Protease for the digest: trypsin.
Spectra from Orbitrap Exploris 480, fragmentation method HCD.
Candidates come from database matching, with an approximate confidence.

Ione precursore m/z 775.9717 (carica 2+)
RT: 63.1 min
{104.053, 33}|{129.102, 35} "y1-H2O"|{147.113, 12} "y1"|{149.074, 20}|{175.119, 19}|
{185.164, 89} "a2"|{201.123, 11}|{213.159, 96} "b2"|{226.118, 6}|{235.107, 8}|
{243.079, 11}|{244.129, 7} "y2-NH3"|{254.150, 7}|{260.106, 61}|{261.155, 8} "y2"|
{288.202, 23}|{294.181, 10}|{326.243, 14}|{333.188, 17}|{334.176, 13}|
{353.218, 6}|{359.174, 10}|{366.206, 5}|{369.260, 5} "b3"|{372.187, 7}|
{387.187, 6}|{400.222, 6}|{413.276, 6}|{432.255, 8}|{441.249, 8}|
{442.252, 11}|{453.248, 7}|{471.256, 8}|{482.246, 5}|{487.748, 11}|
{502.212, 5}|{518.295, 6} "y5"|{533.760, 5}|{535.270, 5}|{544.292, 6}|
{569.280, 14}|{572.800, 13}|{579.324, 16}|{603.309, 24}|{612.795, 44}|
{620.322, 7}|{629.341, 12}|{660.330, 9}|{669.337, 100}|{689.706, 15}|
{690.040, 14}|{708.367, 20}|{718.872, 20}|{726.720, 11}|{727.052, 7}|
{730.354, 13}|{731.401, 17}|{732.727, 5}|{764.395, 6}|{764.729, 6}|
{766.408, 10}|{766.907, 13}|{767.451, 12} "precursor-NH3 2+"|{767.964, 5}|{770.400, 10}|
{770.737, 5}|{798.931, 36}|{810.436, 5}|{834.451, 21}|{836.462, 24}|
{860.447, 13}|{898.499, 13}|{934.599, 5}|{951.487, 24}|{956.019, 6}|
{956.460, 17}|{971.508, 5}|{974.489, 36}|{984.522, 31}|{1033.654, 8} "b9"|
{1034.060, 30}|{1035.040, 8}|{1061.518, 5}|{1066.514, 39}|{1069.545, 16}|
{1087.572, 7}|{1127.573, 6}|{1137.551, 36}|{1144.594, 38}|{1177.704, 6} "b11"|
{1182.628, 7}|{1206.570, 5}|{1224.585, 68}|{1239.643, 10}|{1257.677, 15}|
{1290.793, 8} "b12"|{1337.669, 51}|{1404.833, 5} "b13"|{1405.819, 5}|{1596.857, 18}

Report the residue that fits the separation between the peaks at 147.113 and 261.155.
That is a gap of 114.042, so it matches asparagine (N) (residue mass 114.043).

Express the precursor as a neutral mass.
1549.929 Da, from (m/z − 1.00728) × 2.

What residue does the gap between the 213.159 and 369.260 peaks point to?
A difference of 156.101 is observed; it matches arginine (R), residue mass 156.101.

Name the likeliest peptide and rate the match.
IVRLPLNQVGSLNK, firm
Likely co-fragmented peptide: LVLSADDKEFVGTR [z=2] - y1 175.119, b3 326.243, y3 333.188, b4 413.276, y4 432.255, y5 579.324, y6 708.367, y7 836.462, y8 951.487, b9 971.508, y9 1066.514, y10 1137.551, y11 1224.585, y12 1337.669